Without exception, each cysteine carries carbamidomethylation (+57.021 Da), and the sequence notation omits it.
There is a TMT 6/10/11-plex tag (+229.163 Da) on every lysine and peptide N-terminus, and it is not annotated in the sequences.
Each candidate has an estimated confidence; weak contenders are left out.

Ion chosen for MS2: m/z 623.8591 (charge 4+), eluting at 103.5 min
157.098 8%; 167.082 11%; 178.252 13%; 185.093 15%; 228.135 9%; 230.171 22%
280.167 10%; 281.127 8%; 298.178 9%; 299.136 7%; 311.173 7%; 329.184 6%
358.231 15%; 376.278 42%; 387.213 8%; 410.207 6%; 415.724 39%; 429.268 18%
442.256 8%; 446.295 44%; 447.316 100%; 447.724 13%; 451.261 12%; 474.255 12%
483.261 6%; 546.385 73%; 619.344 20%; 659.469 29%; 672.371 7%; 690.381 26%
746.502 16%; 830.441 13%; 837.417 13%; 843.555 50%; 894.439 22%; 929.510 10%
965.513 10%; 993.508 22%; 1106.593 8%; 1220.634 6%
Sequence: QAW(kyn)AM(ox)GVIGGITTNPSLVAK [90%]
Monoisotopic mass: 2491.3874 Da
Share of listed intensity explained: 78%
Backbone bonds with an ion: 15 of 19
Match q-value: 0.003
From protein: Probable transaldolase (tal, B8FZ81)
Protein positions: 15-34
Labelled peaks:
- internal-GV, 157.098
- internal-PS-H2O, 167.082
- internal-PS, 185.093
- internal-IGG, 228.135
- cleaved tag, 230.171
- internal-PSL-H2O, 280.167
- internal-NPS-H2O, 281.127
- internal-PSL, 298.178
- internal-NPS, 299.136
- internal-GGIT, 329.184
- b(1), 358.231
- y(1), 376.278
- b(2), 429.268
- y(2), 447.316
- y(3), 546.385
- b(3), 619.344
- y(4), 659.469
- b(4)-H2O, 672.371
- b(4), 690.381
- y(5), 746.502
- b(6)-CH4SO, 830.441
- b(5), 837.417
- y(6), 843.555
- b(6), 894.439
- b(7)-CH4SO, 929.510
- a(7), 965.513
- b(7), 993.508
- b(8), 1106.593
- b(10), 1220.634

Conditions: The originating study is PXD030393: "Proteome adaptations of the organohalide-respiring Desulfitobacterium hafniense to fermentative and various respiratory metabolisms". The origin of the sample is Desulfitobacterium hafniense DCB-2. Experimental condition: strain: DCB-2; material: cells; extract: OFF-Gel peptide fraction; fraction: 12. The protease here was trypsin. How were the spectra acquired? On Orbitrap Fusion Lumos, using HCD.